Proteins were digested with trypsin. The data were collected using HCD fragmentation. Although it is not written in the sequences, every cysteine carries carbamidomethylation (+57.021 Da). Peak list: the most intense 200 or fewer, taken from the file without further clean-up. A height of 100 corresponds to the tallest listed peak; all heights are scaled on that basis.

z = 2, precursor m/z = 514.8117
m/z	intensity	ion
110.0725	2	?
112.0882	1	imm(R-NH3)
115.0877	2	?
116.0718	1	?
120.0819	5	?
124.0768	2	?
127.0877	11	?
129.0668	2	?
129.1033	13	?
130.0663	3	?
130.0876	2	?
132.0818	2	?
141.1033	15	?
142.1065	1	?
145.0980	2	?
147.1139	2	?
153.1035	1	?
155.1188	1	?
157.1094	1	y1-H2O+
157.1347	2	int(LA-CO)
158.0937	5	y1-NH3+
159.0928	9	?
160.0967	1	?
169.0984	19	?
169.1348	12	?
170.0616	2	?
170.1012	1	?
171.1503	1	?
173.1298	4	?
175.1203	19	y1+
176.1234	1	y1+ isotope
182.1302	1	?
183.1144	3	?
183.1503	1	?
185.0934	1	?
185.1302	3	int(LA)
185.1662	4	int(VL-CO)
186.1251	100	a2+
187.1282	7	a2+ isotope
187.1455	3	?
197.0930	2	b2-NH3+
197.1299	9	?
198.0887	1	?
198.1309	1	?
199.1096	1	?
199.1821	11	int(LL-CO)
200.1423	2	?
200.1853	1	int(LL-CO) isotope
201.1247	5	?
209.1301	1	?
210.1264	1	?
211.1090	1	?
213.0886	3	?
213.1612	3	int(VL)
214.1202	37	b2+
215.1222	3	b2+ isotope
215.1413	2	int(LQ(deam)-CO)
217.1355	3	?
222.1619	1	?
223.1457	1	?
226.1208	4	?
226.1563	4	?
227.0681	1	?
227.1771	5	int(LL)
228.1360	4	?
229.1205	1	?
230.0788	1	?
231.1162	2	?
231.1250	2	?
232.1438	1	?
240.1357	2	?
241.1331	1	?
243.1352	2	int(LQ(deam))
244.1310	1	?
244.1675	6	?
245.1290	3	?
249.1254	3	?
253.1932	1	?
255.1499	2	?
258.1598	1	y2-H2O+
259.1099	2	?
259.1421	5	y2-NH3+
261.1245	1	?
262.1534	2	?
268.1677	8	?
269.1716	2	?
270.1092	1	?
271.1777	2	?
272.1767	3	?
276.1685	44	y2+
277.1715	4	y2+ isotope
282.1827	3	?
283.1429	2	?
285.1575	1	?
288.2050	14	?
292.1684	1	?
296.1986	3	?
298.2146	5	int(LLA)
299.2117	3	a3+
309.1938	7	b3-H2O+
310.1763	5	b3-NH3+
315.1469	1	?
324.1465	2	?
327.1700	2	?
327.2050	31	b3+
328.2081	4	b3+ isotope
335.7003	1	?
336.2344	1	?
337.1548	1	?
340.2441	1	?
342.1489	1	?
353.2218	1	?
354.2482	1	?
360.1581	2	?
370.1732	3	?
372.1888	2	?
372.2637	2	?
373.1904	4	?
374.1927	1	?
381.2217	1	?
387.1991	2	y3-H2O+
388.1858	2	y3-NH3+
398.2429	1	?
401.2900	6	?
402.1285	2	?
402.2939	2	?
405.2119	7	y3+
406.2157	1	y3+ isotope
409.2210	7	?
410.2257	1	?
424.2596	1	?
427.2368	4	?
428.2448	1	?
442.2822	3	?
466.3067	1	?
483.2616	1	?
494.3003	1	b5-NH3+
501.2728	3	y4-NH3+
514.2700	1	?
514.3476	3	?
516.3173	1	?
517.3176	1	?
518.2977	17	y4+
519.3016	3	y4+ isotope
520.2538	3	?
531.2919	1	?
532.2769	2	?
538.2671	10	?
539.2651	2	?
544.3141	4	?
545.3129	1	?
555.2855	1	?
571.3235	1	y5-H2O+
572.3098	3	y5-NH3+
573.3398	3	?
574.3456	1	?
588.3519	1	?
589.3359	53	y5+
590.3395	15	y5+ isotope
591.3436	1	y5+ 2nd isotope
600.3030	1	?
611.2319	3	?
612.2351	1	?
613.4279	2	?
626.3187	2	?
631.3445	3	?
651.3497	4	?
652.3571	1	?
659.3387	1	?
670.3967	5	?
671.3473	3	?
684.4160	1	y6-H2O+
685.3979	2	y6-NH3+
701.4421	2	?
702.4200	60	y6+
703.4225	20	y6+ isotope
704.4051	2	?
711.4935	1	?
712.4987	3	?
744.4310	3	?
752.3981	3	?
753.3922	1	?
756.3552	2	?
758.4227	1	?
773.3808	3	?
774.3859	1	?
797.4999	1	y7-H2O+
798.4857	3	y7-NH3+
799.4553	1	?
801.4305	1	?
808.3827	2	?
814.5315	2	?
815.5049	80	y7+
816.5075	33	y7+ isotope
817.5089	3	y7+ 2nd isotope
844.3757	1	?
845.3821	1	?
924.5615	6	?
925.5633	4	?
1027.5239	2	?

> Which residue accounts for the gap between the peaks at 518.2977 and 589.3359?
The gap amounts to 71.0382; the matching residue is alanine (A) at residue mass 71.0371.

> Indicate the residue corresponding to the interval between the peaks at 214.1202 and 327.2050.
The spacing comes out at 113.0848. That corresponds to leucine or isoleucine (L/I), residue mass 113.0841.

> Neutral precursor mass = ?
The expression (m/z − 1.00728) × 2 evaluates to 1027.609 Da.

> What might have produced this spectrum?
NVLLALQ(deam)TR
Estimated confidence: 99%

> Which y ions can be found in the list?
y1, y2, y3, y4, y5, y6 and y7.

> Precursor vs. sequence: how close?
The calculated m/z comes out at 514.8086, for an error of +6.1 ppm.

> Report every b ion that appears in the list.
b2 and b3.

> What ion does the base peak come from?
m/z 186.1251 = a2+; the first 2 residues (NV), charge 1+, minus CO.